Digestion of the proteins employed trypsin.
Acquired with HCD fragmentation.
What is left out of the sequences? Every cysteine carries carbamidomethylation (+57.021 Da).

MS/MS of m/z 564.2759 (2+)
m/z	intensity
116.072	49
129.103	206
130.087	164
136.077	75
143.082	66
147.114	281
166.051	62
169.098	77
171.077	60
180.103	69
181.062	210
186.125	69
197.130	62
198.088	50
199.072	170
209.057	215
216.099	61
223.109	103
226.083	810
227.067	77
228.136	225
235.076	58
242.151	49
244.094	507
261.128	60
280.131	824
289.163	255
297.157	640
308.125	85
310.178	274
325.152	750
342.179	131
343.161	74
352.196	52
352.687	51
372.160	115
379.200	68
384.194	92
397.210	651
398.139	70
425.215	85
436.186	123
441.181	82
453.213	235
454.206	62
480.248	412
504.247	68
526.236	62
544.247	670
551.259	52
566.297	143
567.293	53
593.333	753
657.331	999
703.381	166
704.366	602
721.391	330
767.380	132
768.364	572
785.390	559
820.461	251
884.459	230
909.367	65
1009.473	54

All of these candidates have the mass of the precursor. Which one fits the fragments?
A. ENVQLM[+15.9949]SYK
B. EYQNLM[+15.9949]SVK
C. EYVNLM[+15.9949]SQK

A - ENVQLM[+15.9949]SYK. Per candidate, the matched b and y ions number 9 for A, 3 for B and 1 for C.

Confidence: 99%
Marked peaks:
* 147.114 = y1+
* 310.178 = y2+
* 397.210 = y3+
* 544.247 = y4+
* 657.331 = y5+
* 785.390 = y6+
* 884.459 = y7+
* 244.094 = b2+
* 343.161 = b3+
* 129.103 = y1-H2O+
* 130.087 = y1-NH3+
* 379.200 = y3-H2O+
* 480.248 = y4-CH4SO+
* 526.236 = y4-H2O+
* 593.333 = y5-CH4SO+
* 721.391 = y6-CH4SO+
* 767.380 = y6-H2O+
* 768.364 = y6-NH3+
* 384.194 = y6-H2O++
* 820.461 = y7-CH4SO+
* 226.083 = b2-H2O+
* 227.067 = b2-NH3+
* 325.152 = b3-H2O+
* 453.213 = b4-H2O+
* 566.297 = b5-H2O+
* 216.099 = a2+
* 228.136 = internal-VQ
* 235.076 = internal-M[+15.9949]S
* 242.151 = internal-QL
* 261.128 = internal-LM[+15.9949]
* 342.179 = internal-NVQ
* 398.139 = internal-M[+15.9949]SY
* 136.077 = immonium Y